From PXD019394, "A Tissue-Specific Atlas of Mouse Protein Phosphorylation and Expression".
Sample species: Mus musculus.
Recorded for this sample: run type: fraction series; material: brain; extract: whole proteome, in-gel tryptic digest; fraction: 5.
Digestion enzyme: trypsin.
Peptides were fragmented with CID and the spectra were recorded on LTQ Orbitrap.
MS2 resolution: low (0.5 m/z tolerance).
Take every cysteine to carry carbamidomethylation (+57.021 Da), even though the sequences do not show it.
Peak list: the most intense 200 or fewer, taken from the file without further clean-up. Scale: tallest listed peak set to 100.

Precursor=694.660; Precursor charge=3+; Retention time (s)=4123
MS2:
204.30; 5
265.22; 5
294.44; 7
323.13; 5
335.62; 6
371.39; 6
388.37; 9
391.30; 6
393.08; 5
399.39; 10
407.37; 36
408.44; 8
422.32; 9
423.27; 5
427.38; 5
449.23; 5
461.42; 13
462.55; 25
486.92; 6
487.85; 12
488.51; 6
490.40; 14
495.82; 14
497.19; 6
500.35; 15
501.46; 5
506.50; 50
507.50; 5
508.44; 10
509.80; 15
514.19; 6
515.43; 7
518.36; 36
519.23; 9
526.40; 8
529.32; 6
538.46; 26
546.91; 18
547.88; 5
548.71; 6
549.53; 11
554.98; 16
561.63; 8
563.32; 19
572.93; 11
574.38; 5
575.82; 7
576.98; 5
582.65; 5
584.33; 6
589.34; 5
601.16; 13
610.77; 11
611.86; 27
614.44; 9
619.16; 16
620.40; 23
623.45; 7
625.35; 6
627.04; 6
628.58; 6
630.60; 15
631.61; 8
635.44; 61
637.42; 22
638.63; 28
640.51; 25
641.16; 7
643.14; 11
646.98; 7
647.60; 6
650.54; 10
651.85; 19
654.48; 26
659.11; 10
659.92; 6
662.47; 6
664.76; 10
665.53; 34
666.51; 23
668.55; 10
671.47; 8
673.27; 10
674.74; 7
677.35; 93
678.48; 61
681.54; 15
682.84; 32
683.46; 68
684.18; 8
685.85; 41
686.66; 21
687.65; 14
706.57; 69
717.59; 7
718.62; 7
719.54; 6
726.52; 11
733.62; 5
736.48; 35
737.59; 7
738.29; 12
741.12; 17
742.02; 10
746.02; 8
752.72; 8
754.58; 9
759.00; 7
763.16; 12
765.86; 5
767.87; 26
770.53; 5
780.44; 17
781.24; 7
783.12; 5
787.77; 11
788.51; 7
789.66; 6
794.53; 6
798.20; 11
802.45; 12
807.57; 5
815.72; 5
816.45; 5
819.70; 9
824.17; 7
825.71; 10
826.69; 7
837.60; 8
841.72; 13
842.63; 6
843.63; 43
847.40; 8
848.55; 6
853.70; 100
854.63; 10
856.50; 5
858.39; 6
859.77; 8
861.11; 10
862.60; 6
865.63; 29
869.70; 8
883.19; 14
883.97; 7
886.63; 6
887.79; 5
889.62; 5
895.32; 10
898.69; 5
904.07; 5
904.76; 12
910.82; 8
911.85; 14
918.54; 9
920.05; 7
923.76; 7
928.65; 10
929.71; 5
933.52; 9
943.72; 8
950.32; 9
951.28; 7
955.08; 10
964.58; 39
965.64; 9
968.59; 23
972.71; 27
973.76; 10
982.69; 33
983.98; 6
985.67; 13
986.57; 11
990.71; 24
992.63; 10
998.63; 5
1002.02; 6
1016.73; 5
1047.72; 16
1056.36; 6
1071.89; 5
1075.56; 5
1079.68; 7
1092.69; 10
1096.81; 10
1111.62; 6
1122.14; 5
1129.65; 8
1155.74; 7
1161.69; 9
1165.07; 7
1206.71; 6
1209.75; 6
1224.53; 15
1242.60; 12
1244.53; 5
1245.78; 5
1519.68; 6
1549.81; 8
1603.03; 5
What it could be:
1) QTLEEELFGNNEESPAFK (confidence 90%)
PTMs: none
Calculated mass: 2080.9589 Da
Cleavages seen: 9 of 17
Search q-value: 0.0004
Source protein: Rap1 GTPase-activating protein 2 (Rap1gap2, Q5SVL6)
Location: 252-269
Taxon: Mus musculus
Neutral mass: 2080.958 Da
Residues whose order the peaks leave open: Q1-L7, F17-K18
Ions assigned: 294.44 [y2], 462.55 [y4], 518.36 [y9²⁺], 546.91 [y10²⁺], 549.53 [y5], 620.40 [y11²⁺], 638.63 [b11²⁺], 807.57 [y7], 843.63 [b7], 859.77 [b15²⁺], 895.32 [b16²⁺], 968.59 [b17²⁺ or y17-H2O²⁺], 972.71 [b8-H2O], 973.76 [b8-H2O M+1], 990.71 [b8], 1047.72 [b9], 1092.69 [y10], 1161.69 [b10]